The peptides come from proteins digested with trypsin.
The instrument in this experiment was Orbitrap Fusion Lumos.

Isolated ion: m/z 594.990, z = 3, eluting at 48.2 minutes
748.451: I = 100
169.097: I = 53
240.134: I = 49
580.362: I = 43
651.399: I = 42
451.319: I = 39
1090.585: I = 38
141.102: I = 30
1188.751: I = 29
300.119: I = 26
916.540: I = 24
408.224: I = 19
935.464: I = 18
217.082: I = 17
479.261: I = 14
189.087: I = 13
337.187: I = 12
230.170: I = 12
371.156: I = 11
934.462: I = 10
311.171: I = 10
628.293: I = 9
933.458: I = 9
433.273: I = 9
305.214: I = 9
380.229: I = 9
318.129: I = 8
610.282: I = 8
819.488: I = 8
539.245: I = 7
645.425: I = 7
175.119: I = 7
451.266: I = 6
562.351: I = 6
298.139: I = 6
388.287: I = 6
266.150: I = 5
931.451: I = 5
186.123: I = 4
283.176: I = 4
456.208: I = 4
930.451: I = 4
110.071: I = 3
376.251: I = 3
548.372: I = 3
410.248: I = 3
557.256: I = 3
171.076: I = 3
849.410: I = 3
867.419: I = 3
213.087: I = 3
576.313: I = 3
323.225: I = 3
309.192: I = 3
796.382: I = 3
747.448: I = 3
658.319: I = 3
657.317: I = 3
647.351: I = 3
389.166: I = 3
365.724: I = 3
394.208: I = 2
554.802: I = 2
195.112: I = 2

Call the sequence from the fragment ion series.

The precursor, m/z 594.990 with charge state 3+, has neutral mass 1781.948 Da.

In the y series, reading runs from the C-terminus and begins at water plus a proton (19.018):
y1 451.319: +432.301 = K(+304.21)
y2 580.362: +129.043 = E
y3 651.399: +71.037 = A
y4 748.451: +97.052 = P
y5 819.488: +71.037 = A
y6 916.540: +97.052 = P
Subtracting the last y ion from MH+: 866.42 = an unread stretch

b series, N-terminal end first, starting from the mass of a proton (1.007):
b2 217.082: +216.075 = a mass that would fit D + T, or E + S
b3 318.129: +101.047 = T
b4 389.166: +71.037 = A
b6 557.256: +168.090 = a mass that would fit A + P
b7 628.293: +71.037 = A
b9 796.382: +168.089 = a mass that would fit A + P
b10 867.419: +71.037 = A

From these steps alone: [216.075 Da]TA[168.090 Da]A[168.089 Da]APAPAEK(tmtpro).

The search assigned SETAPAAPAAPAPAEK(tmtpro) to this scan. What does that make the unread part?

SE weighs 216.075, for the gap of 216.075.
PA weighs 168.090, for the gap of 168.090.
PA weighs 168.090, for the gap of 168.089.
Total: 1781.948 Da calculated, 1781.948 Da from the precursor.

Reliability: 0.99
Fragment assignments: 141.102 = int(AP-CO), 169.097 = int(AP), 189.087 = a2, 217.082 = b2, 240.134 = int(APA), 266.150 = int(PAP), 298.139 = int(PAE), 300.119 = b3-H2O, 305.214 = cleaved tag, 311.171 = int(APAA), 318.129 = b3, 337.187 = int(PAAP), 365.724 = y4-H2O++, 371.156 = b4-H2O, 389.166 = b4, 408.224 = int(PAAPA), 410.248 = y5++, 451.319 = y1, 479.261 = int(PAAPAA), 539.245 = b6-H2O, 557.256 = b6, 562.351 = y2-H2O, 580.362 = y2, 610.282 = b7-H2O, 628.293 = b7, 651.399 = y3, 748.451 = y4, 796.382 = b9, 819.488 = y5, 849.410 = b10-H2O, 867.419 = b10, 916.540 = y6